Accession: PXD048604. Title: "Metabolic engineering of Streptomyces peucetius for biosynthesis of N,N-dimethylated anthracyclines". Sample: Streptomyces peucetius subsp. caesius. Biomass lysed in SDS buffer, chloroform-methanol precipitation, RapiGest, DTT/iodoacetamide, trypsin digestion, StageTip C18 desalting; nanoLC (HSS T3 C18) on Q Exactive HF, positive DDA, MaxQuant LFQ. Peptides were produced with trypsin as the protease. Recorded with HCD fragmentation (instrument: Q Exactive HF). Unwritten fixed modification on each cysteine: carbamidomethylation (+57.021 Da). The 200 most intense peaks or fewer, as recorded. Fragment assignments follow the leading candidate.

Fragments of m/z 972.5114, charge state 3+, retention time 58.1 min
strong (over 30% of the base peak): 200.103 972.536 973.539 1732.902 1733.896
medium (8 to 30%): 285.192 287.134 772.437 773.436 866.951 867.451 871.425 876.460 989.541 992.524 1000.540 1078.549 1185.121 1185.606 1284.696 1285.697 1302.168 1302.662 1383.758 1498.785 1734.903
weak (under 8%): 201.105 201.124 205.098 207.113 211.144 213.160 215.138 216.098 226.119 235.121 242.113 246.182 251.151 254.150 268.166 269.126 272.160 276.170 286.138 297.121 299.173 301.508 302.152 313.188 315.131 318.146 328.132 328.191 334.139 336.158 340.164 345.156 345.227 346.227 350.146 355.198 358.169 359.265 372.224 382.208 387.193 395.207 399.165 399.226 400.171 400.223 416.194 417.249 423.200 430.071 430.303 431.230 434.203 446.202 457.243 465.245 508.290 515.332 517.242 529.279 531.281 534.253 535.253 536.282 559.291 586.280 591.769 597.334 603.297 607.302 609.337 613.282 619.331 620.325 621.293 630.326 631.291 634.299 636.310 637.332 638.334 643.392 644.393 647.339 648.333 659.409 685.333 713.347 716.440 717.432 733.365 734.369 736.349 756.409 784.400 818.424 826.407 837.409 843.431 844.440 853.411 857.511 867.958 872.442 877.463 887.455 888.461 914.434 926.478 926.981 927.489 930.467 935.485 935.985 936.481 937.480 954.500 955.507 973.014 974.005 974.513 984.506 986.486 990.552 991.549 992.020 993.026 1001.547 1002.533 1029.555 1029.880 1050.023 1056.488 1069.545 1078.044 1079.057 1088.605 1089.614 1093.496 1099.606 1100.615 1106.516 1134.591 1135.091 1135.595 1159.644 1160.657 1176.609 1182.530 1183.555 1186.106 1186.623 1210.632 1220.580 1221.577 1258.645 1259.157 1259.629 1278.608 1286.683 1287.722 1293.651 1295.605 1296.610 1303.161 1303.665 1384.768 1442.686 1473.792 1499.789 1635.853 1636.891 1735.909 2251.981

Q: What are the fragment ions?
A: b(3)+ = 200.103, b(3)+ isotope = 201.105, internal-IS = 201.124, internal-VL = 213.160, internal-TL = 215.138, internal-HP = 235.121, internal-IH = 251.151, internal-AIS-H2O = 254.150, internal-AIS = 272.160, a(4)+ = 285.192, internal-LGD = 286.138, internal-EQG-H2O = 297.121, internal-QGI = 299.173, b(4)+ = 313.188, internal-EQG = 315.131, internal-SFT-H2O = 318.146, internal-SFT = 336.158, y(3)+ = 345.227, y(3)+ isotope = 346.227, internal-PHD = 350.146, a(5)+ = 372.224, b(5)-H2O+ = 382.208, internal-LGDI = 399.226, b(5)+ = 400.223, internal-GDIH = 423.200, y(5)+ = 515.332, b(6)-H2O+ = 529.279, b(7)-H2O+ = 630.326, internal-PHDVGQ = 634.299, y(6)+ = 643.392, y(6)+ isotope = 644.393, b(7)+ = 648.333, y(7)+ = 772.437, y(7)+ isotope = 773.436, y(15)++ = 818.424, y(16)++ = 866.951, y(16)++ isotope = 867.451, y(16)++ 2nd isotope = 867.958, y(8)+ = 887.455, y(8)+ isotope = 888.461, y(17)-H2O++ = 926.478, y(17)-H2O++ isotope = 926.981, y(17)-H2O++ 2nd isotope = 927.489, y(17)++ = 935.485, y(17)++ isotope = 935.985, y(17)++ 2nd isotope = 936.481, y(18)++ = 992.020, y(18)++ isotope = 992.524, y(18)++ 2nd isotope = 993.026, y(9)+ = 1000.540, y(9)+ isotope = 1001.547, y(20)-NH3++ = 1069.545, y(20)++ = 1078.044, y(20)++ isotope = 1078.549, y(20)++ 2nd isotope = 1079.057, y(10)+ = 1099.606, y(10)+ isotope = 1100.615, y(21)++ = 1134.591, y(21)++ isotope = 1135.091, y(21)++ 2nd isotope = 1135.595, y(22)-NH3++ = 1176.609, y(22)++ = 1185.121, y(11)-NH3+ = 1210.632, b(24)-H2O++ = 1220.580, y(23)++ = 1258.645, y(23)++ isotope = 1259.157, y(12)+ = 1284.696, y(12)+ isotope = 1285.697, y(24)-NH3++ = 1293.651, y(24)++ = 1302.168, y(24)++ isotope = 1302.662, y(24)++ 2nd isotope = 1303.161, y(24)++ 3rd isotope = 1303.665, y(13)+ = 1383.758, y(13)+ isotope = 1384.768, y(14)+ = 1498.785, y(14)+ isotope = 1499.789, y(15)+ = 1635.853, y(16)+ = 1732.902, y(16)+ isotope = 1733.896, y(16)+ 2nd isotope = 1734.903, y(16)+ 3rd isotope = 1735.909

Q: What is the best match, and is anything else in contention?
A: GAAISFTLGDIHPHDVGQVLDEQGIAVR (99%)
Probably mixed in: TTFKEETETDLFGEQAVLCGGTAALVK (3+), giving y(2)+ = 246.182, y(3)+ = 359.265, y(4)+ = 430.303, y(7)+ = 659.409, b(6)+ = 736.349, y(9)+ = 876.460, y(10)+ = 989.541, b(11)+ = 1295.605